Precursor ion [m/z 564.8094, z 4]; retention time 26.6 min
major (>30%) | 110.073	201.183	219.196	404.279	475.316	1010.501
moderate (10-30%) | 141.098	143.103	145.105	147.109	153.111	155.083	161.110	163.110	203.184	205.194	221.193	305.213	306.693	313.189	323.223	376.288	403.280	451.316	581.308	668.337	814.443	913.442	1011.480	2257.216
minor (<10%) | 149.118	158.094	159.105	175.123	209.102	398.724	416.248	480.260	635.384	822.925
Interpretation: [iTRAQ8plex]-VAHSDK[iTRAQ8plex]PGSTSTASFR [99%]
Modified residues: an iTRAQ 8-plex tag on the N-terminus and an iTRAQ 8-plex tag on K6
Molecular formula: C83[13C]14H158N28[15N]2O31
Monoisotopic mass: 2255.2120 Da
Share of listed intensity explained: 56%
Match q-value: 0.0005
Species: Homo sapiens
Order taken from the database: S4-D5, G8-T10, A13-R16
Annotated peaks:
110.073 → Imm-H
155.083 → internal PG
158.094 → y1-NH3
209.102 → internal AH
305.213 → intact tag
306.693 → b3++
376.288 → a1
398.724 → b5-H2O++
404.279 → b1
416.248 → b6+++
475.316 → b2
480.260 → y4
581.308 → y5
668.337 → y6
814.443 → b5
822.925 → y13++
913.442 → y9
1010.501 → y10

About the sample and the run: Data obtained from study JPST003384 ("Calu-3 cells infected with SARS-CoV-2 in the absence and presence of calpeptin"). The biological source of the sample is Homo sapiens. Sample conditions: strain: Calu-3; material: cells. Proteins were subjected to digestion with trypsin. Recorded on TripleTOF 5600.